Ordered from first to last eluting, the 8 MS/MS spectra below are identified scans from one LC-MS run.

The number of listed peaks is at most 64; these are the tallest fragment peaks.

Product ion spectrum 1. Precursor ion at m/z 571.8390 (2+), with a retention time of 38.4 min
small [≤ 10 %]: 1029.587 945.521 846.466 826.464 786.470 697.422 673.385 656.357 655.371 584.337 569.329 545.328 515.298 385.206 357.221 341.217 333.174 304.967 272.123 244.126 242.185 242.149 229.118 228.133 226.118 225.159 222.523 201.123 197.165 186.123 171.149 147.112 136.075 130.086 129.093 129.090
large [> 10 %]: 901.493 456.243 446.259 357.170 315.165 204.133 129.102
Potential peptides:
1) LKDIQVLEGK, 99%
Formula: C51H91N13O16
Species: Mus musculus
Labelled peaks:
147.112 y1
204.133 y2
333.174 y3
446.259 y4
545.328 y5
673.385 y6
786.470 y7
901.493 y8
1029.587 y9
515.298 y9^2+
242.185 b2
697.422 b6
129.102 y1-H2O
130.086 y1-NH3
186.123 y2-H2O
315.165 y3-H2O
655.371 y6-H2O
656.357 y6-NH3
225.159 b2-NH3
201.123 int(DI-CO)
228.133 int(QV)
229.118 int(DI)
242.149 int(IQ)
244.126 int(KD)
341.217 int(IQV)
456.243 int(DIQV)

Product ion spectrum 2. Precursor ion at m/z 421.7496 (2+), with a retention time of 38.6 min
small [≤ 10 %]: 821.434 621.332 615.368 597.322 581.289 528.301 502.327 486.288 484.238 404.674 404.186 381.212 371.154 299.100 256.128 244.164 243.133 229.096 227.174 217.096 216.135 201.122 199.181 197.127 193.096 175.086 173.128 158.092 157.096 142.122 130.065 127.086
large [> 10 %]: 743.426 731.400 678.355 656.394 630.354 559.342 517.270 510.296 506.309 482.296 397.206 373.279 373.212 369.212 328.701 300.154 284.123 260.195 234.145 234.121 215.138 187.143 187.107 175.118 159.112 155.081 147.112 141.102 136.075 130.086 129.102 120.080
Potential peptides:
1) VSPGEILK, 99%
Formula: C38H67N9O12
Species: Mus musculus
Labelled peaks:
147.112 y1
260.195 y2
373.279 y3
559.342 y5
656.394 y6
328.701 y6^2+
743.426 y7
187.107 b2
129.102 y1-H2O
130.086 y1-NH3
159.112 a2
284.123 int(PGE)
300.154 int(GEI)
371.154 int(SPGE)
397.206 int(PGEI)

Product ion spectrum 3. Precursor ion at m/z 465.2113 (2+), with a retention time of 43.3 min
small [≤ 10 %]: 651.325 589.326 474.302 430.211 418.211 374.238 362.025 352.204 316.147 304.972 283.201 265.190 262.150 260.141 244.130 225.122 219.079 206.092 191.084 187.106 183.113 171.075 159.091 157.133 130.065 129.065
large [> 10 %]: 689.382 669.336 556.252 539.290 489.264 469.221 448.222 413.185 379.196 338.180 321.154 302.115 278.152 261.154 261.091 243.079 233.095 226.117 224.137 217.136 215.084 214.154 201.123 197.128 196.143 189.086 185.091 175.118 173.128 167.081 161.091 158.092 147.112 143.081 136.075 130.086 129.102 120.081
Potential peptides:
1) EMLSMYR, 99%
Formula: C39H64N10O12S2
Species: Mus musculus
Labelled peaks:
175.118 y1
338.180 y2
469.221 y3
556.252 y4
669.336 y5
261.091 b2
158.092 y1-NH3
321.154 y2-NH3
651.325 y5-H2O
243.079 b2-H2O
233.095 a2
136.075 immonium Y

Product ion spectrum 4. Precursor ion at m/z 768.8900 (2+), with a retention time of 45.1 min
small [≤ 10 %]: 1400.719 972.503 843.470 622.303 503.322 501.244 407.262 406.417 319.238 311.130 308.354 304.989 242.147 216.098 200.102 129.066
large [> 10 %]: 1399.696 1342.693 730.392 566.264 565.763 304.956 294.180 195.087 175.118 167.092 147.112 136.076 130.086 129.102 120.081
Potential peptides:
1) HGPSSVEIGHELFK, 99%
Formula: C69H105N19O21
Species: Mus musculus
Labelled peaks:
147.112 y1
294.180 y2
407.262 y3
730.392 y6
843.470 y7
972.503 y8
1342.693 y12
195.087 b2
501.244 b10^2+
565.763 b11^2+
622.303 b12^2+
129.102 y1-H2O
130.086 y1-NH3
167.092 a2
120.081 immonium F
566.264 b11^2+ M+1

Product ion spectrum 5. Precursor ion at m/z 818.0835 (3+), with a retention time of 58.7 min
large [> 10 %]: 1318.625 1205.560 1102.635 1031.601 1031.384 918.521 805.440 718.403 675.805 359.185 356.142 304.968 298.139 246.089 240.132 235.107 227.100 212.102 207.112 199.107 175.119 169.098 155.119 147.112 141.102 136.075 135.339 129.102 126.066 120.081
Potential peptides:
1) APEKPMHDVSSGNALLSSETILR, 90%
Formula: C104H174N30O36S
Species: Mus musculus
Labelled peaks:
175.119 y1
718.403 y6
805.440 y7
918.521 y8
1031.601 y9
1102.635 y10
169.098 b2
298.139 b3
675.805 b13^2+
141.102 a2
199.107 int(PE-CO)
227.100 int(PE)

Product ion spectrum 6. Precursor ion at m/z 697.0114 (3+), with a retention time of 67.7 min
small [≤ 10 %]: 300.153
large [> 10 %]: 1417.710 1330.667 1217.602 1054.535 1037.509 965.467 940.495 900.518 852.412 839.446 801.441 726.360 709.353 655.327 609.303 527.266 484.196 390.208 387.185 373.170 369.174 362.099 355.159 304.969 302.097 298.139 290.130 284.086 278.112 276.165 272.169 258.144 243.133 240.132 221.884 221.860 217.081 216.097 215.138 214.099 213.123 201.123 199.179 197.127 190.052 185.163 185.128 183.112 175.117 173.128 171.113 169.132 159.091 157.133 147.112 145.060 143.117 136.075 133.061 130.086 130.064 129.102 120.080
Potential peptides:
1) SGLEGDISLYNTLAQHNTR, 99%
Formula: C88H141N27O32
Species: Mus musculus
Labelled peaks:
175.117 y1
276.165 y2
390.208 y3
527.266 y4
655.327 y5
726.360 y6
839.446 y7
940.495 y8
1054.535 y9
1217.602 y10
609.303 y10^2+
1417.710 y12
709.353 y12^2+
145.060 b2
258.144 b3
387.185 b4
1037.509 y9-NH3
240.132 b3-H2O
369.174 b4-H2O
143.117 int(GL-CO)
157.133 int(LA-CO)
171.113 int(GL)
173.128 int(IS-CO)
183.112 int(IS-H2O)
185.128 int(LA)
197.127 int(TL-H2O)
201.123 int(IS)
215.138 int(TL)
216.097 int(NT)
243.133 int(LE)
278.112 int(YN)
284.086 int(EGD-H2O)
300.153 int(GLE)
302.097 int(EGD)
373.170 int(GDIS)
136.075 immonium Y

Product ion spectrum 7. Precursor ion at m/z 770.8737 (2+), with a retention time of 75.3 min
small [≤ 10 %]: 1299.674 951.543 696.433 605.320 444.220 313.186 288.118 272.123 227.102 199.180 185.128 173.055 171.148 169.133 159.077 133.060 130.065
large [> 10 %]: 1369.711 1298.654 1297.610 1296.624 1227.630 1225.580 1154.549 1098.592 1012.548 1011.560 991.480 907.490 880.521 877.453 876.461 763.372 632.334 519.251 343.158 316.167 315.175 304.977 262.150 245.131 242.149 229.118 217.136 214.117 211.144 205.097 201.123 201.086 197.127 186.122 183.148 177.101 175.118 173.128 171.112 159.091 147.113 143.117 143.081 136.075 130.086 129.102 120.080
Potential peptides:
1) MLAAYDLMIQESR, 99%
Formula: C66H109N17O21S2
Species: Mus musculus
Labelled peaks:
175.118 y1
262.150 y2
519.251 y4
632.334 y5
763.372 y6
876.461 y7
991.480 y8
1154.549 y9
1225.580 y10
1296.624 y11
245.131 b2
316.167 b3
217.136 a2
136.075 immonium Y

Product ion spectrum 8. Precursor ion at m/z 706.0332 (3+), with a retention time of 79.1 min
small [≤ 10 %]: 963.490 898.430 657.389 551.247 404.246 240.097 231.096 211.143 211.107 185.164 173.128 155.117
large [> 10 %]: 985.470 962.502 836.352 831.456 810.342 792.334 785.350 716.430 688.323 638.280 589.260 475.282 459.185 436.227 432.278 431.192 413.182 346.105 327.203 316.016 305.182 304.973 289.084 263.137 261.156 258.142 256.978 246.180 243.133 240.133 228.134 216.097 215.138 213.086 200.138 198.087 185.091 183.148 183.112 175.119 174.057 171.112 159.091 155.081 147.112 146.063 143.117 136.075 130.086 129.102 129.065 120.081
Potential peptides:
1) INVLNTELEQMDGNLSVVK, 99%
Formula: C90H154N24O32S
Species: Mus musculus
Labelled peaks:
147.112 y1
246.180 y2
173.128 y3^2+
432.278 y4
716.430 y7
831.456 y8
962.502 y9
228.134 b2
327.203 b3
129.102 y1-H2O
130.086 y1-NH3
211.107 b2-NH3
200.138 a2

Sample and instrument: Derived from Mus musculus. Experimental condition: material: male germ cells; fraction: fraction 2. Peptides were generated by digestion with trypsin. Measured on Q Exactive HF (HCD).